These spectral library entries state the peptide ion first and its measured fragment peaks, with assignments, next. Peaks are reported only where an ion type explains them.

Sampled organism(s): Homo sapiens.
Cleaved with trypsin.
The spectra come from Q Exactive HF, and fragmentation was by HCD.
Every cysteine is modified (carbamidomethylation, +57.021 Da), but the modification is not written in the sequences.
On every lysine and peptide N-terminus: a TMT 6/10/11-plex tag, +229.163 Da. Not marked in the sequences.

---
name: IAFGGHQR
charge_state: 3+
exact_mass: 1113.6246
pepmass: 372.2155
mz: [110.072, 112.087, 120.081, 158.092, 167.093, 175.119, 195.088, 220.622, 230.170, 249.133, 252.109, 266.125, 285.167, 286.151, 303.178, 315.259, 343.254, 380.168, 386.297, 414.291, 423.209, 440.236, 497.258, 533.365, 537.252, 554.280, 561.360, 618.381, 675.403, 701.348, 772.385]
int: [772, 38, 1000, 74, 36, 325, 63, 136, 465, 47, 64, 48, 26, 94, 229, 239, 505, 27, 95, 535, 27, 82, 72, 33, 33, 199, 88, 85, 43, 27, 34]
ann: ["immonium H", "immonium R-NH3", "immonium F", "y1-NH3+", "internal GH-CO", "y1+", "internal GH", "y3++", "whole tag", "y4++", "internal GGH", "internal HQ", "y2-H2O+", "y2-NH3+", "y2+", "a1+", "b1+", "internal GGHQ", "a2+", "b2+", "y3-NH3+", "y3+", "y4+", "a3+", "y5-NH3+", "y5+", "b3+", "b4+", "b5+", "y6+", "y7+"]
Match confidence: high, 99%